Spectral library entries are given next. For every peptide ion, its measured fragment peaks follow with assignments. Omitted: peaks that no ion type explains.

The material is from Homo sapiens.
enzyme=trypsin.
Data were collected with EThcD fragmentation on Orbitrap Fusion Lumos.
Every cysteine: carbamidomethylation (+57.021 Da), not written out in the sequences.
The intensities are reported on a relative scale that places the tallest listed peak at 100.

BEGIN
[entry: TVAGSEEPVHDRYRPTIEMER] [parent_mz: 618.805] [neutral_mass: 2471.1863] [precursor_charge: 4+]
- 173.128/20 a(2)
- 201.123/17 b(2)
- 562.282/68 c(6)
- 661.309/26 z(5)
- 725.353/18 z(11)^2+
- 729.852/26 c(13)^2+
- 734.354/20 y(18)^3+
- 758.030/43 y(19)^3+
- 758.365/75 y(19)^3+ 13C
- 762.358/19 z(6)
- 793.884/16 z(12)^2+
- 856.428/30 c(15)^2+
- 906.950/56 c(16)^2+
- 956.467/65 z(15)^2+
- 963.502/100 c(17)^2+
- 1015.509/31 z(8)
- 1024.504/82 c(10)
- 1028.014/71 c(18)^2+
- 1064.511/25 z(17)^2+
- 1065.015/44 z(17)^2+ 13C
- 1093.525/31 c(19)^2+
- 1101.022/49 y(18)^2+
- 1128.532/17 z(19)^2+
- 1158.056/98 c(20)^2+
- 1179.579/21 z(9)+H
- 1450.707/28 z(11)+H
- 1912.937/17 z(15)+H
END
Confidence: confident, 99%